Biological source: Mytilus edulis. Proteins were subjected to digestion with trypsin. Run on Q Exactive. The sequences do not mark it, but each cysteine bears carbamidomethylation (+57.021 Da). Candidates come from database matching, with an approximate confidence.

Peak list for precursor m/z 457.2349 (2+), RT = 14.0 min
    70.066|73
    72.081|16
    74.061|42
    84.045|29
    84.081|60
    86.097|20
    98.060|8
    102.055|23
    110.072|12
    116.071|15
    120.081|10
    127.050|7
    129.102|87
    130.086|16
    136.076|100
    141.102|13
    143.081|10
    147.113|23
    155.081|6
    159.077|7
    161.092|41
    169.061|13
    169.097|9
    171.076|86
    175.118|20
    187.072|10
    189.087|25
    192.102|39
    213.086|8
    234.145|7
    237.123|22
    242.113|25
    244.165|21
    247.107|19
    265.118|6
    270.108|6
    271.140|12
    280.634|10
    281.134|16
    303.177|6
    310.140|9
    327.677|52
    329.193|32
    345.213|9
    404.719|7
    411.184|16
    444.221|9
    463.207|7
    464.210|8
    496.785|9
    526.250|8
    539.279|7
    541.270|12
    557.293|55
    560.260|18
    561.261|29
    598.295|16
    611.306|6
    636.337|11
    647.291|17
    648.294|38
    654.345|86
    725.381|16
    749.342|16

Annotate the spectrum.
147.113 y1 +K, 244.165 y2 +P, 345.213 y3 +T, 557.293 y5 +PD, 654.345 y6 +P, 327.677 y6^2, 725.381 y7 +A, 189.087 b2 +TS, 129.102 y1-H2O, 130.086 y1-NH3, 539.279 y5-H2O, 636.337 y6-H2O, 171.076 b2-H2O, 242.113 b3-H2O, 749.342 b8-H2O, 74.061 a1, 161.092 a2, 141.102 int AP-CO, 159.077 int SA, 169.097 int AP, 213.086 int PD, 310.140 int PPD, 411.184 int PPDT, 70.066 immonium P, 84.081 immonium K-NH3

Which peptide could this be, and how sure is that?
TSAPPDTPK (confidence 99%)

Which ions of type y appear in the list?
y1, y2, y3, y5, y6 and y7.

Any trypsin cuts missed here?
Missed sites: 0.

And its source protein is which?
Guanylate cyclase (MEDL_48996, A0A8S3TZ56), residues 432 to 440.

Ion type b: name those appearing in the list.
b2.